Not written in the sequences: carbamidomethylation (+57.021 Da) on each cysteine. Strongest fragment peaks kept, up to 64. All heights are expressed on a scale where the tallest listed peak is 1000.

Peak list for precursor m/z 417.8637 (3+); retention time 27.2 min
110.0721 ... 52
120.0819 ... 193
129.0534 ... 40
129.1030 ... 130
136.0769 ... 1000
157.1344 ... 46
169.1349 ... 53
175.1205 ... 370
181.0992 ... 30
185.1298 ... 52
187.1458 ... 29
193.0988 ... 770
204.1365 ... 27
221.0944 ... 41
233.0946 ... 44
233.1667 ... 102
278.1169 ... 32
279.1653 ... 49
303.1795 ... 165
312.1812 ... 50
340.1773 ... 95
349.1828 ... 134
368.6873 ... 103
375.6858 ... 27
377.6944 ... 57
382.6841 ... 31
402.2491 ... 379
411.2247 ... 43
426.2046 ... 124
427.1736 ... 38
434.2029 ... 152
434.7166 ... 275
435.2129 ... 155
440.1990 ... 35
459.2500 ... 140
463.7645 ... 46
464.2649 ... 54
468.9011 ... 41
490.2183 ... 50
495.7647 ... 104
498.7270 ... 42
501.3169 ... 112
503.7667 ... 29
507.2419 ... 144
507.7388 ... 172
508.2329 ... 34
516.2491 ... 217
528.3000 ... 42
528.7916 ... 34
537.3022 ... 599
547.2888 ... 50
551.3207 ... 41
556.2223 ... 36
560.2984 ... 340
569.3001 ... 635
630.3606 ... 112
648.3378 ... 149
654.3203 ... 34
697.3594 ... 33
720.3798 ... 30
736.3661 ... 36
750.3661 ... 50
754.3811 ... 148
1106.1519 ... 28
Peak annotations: immonium Y at 136.0769 | a(2) at 193.0988 | y(1) at 175.1205 | y(4) at 560.2984 | y(7)(2+) at 434.7166 | y(8)(2+) at 516.2491 | immonium F at 120.0819 | y(8)-NH3(2+) at 507.7388 | y(6) at 754.3811 | y(8)-H2O(2+) at 507.2419 | y(3) at 459.2500 | y(5)(2+) at 349.1828 | y(7)-NH3(2+) at 426.2046 | y(6)-H2O(2+) at 368.6873 | y(5)-H2O(2+) at 340.1773 | y(6)(2+) at 377.6944 | immonium H at 110.0721 | y(2) at 312.1812 | b(2) at 221.0944 | y(6)-H2O at 736.3661 | y(5) at 697.3594 | int(YN) at 278.1169
Best candidate: GYYNGHTFHR
Assignment confidence: 0.99
Elemental formula: C57H74N18O15
Mass error: +8.9 ppm
Matched intensity: 53%
From protein: Peptidylprolyl isomerase domain and WD repeat-containing protein 1 (PPWD1, Q96BP3)
Organism: Homo sapiens
Observed mass: 1250.569 Da

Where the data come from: The sample material stems from Homo sapiens. Fragmentation | HCD.